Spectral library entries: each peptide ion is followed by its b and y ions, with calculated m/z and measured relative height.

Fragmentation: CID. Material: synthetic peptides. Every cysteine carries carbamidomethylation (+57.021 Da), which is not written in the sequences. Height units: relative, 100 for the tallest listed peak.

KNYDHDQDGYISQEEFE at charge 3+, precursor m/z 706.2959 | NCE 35
911.879 : 100.0 <b15++>
985.414 : 72.0 <b16++>
675.291 : 43.0 <b11++>
847.358 : 18.0 <b14++>
782.837 : 15.0 <b13++>
768.305 : 14.0 <y6>
618.749 : 13.0 <b10++>
295.129 : 11.0 <y2>
718.807 : 5.0 <b12++>
881.389 : 5.0 <y7>
553.214 : 4.0 <y4>
508.707 : 3.0 <b8++>
681.273 : 3.0 <y5>
994.893 : 3.0 <y16++>
406.208 : 2.0 <b3>
424.171 : 2.0 <y3>
537.218 : 2.0 <b9++>
658.294 : 2.0 <b5>
773.321 : 1.0 <b6>

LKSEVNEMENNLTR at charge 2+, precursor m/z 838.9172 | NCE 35
1120.505 : 100.0 <y9>
1435.648 : 94.0 <y12>
877.420 : 58.0 <y7>
782.375 : 40.0 <y13++>
746.379 : 37.0 <y6>
617.337 : 36.0 <y5>
1219.574 : 36.0 <y10>
1006.462 : 33.0 <y8>
1348.616 : 21.0 <y11>
557.329 : 15.0 <b5>
800.415 : 15.0 <b7>
1060.498 : 13.0 <b9>
503.294 : 11.0 <y4>
931.455 : 11.0 <b8>
1401.668 : 8.0 <b12>
671.372 : 7.0 <b6>
1174.541 : 7.0 <b10>
1502.716 : 7.0 <b13>
276.167 : 6.0 <y2>
242.186 : 5.0 <b2>
389.251 : 5.0 <y3>
329.218 : 4.0 <b3>
458.261 : 4.0 <b4>
718.328 : 4.0 <y12++>
1288.584 : 4.0 <b11>
530.753 : 2.0 <b9++>
610.290 : 2.0 <y10++>
701.338 : 2.0 <b12++>
751.861 : 2.0 <b13++>
674.812 : 1.0 <y11++>

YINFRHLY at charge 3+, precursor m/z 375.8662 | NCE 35
425.222 : 100.0 <y6++>
481.764 : 76.0 <y7++>
472.759 : 21.0 <b7++>
182.081 : 11.0 <y1>
277.155 : 10.0 <b2>
416.217 : 8.0 <b6++>
295.165 : 6.0 <y2>
391.198 : 6.0 <b3>
368.200 : 3.0 <y5++>
347.687 : 2.0 <b5++>
831.426 : 2.0 <b6>

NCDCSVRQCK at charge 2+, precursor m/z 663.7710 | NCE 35
937.434 : 100.0 <y7>
606.750 : 91.3 <y9++>
591.303 : 70.7 <y4>
1052.461 : 63.0 <y8>
469.221 : 62.0 <y7++>
892.340 : 42.4 <b7>
526.734 : 34.8 <y8++>
777.404 : 34.8 <y6>
1020.399 : 32.6 <b8>
390.108 : 31.5 <b3>
275.081 : 28.3 <b2>
690.372 : 18.5 <y5>
1180.429 : 18.5 <b9>
307.143 : 15.2 <y2>
550.138 : 9.8 <b4>
435.202 : 8.7 <y3>
510.703 : 8.7 <b8++>
637.170 : 7.6 <b5>
736.239 : 7.6 <b6>
590.718 : 5.4 <b9++>
446.674 : 4.3 <b7++>
389.205 : 2.2 <y6++>

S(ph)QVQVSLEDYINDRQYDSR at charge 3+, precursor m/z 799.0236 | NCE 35
887.406 : 100.0 <y14++>
1050.503 : 69.0 <y17++>
936.940 : 39.0 <y15++>
395.133 : 16.0 <b3>
622.260 : 13.0 <b5>
722.826 : 13.0 <y11++>
787.348 : 13.0 <y12++>
262.151 : 12.0 <y2>
665.313 : 10.0 <y10++>
843.890 : 9.0 <y13++>
523.191 : 7.0 <b4>
1067.460 : 7.0 <b17++>
296.064 : 5.0 <b2>
527.239 : 3.0 <y8++>
583.781 : 3.0 <y9++>
709.292 : 3.0 <b6>
1000.969 : 3.0 <y16++>
412.704 : 2.0 <y6++>
540.241 : 2.0 <y4>
939.428 : 2.0 <y7>
1009.946 : 2.0 <b16++>
377.178 : 1.0 <y3>
470.218 : 1.0 <y7++>
928.415 : 1.0 <b15++>

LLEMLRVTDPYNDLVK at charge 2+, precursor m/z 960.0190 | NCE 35
1071.587 : 100.0 <b9>
848.451 : 76.0 <y7>
1560.773 : 6.0 <b13>
780.890 : 5.0 <b13++>
837.432 : 4.0 <b14++>
855.512 : 4.0 <b7>
1772.925 : 4.0 <b15>
359.265 : 3.0 <y3>
716.893 : 3.0 <y12++>
756.444 : 3.0 <b6>
1673.857 : 3.0 <b14>
588.335 : 2.0 <y5>
782.414 : 2.0 <y13++>
886.966 : 2.0 <b15++>
1064.526 : 2.0 <y9>
1163.594 : 2.0 <y10>
1331.703 : 2.0 <b11>
1445.746 : 2.0 <b12>
584.823 : 1.0 <b10++>
846.935 : 1.0 <y14++>
1319.695 : 1.0 <y11>

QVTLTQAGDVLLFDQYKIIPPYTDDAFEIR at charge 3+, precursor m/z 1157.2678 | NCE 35
1323.622 : 100.0 <y11>
662.314 : 43.0 <y11++>
1074.091 : 20.0 <b19++>
1364.697 : 19.0 <y23++>
1514.769 : 16.0 <y26++>
1017.549 : 14.0 <b18++>
1129.516 : 9.0 <y9>
1042.520 : 8.0 <y17++>
1116.055 : 6.0 <y18++>
1278.673 : 6.0 <y21++>
1436.706 : 6.0 <y12>
1464.245 : 6.0 <y25++>
635.351 : 5.0 <y5>
966.453 : 5.0 <y8>
1126.610 : 5.0 <b11>
1400.216 : 5.0 <y24++>
750.378 : 4.0 <y6>
1226.569 : 4.0 <y10>
1229.139 : 4.0 <y20++>
839.446 : 3.0 <y14++>
865.405 : 3.0 <y7>
914.458 : 3.0 <b9>
961.007 : 3.0 <b17++>
1239.694 : 3.0 <b12>
985.007 : 2.0 <y16++>
1013.526 : 2.0 <b10>
1122.617 : 2.0 <b20++>
1172.597 : 2.0 <y19++>
1252.675 : 2.0 <b22++>
1303.199 : 2.0 <b23++>
1336.186 : 2.0 <y22++>
1386.763 : 2.0 <b13>
1549.790 : 2.0 <y13>
1571.311 : 2.0 <y27++>
1921.007 : 2.0 <b17>
671.372 : 1.0 <b6>
718.856 : 1.0 <y12++>
742.409 : 1.0 <b7>
799.431 : 1.0 <b8>
920.978 : 1.0 <y15++>
1501.790 : 1.0 <b14>

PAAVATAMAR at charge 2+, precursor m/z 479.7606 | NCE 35
620.318 : 100.0 <y6>
549.281 : 56.0 <y5>
790.424 : 56.0 <y8>
240.134 : 40.0 <b3>
339.203 : 39.0 <b4>
719.387 : 38.0 <y7>
448.234 : 30.0 <y4>
410.240 : 29.0 <b5>
169.097 : 24.0 <b2>
377.197 : 15.0 <y3>
582.325 : 12.0 <b7>
861.461 : 10.0 <y9>
511.287 : 8.0 <b6>
431.234 : 7.0 <y9++>
713.365 : 7.0 <b8>
246.156 : 6.0 <y2>
175.119 : 5.0 <y1>
360.197 : 4.0 <y7++>
310.663 : 3.0 <y6++>
784.402 : 2.0 <b9>
275.144 : 1.0 <y5++>
395.716 : 1.0 <y8++>

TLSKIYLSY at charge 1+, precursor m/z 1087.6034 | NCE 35
819.497 : 100.0 <b7>
906.529 : 72.0 <b8>
706.413 : 37.0 <b6>
543.350 : 33.0 <b5>
873.472 : 12.0 <y7>
430.266 : 8.0 <b4>
786.440 : 6.0 <y6>
658.345 : 1.0 <y5>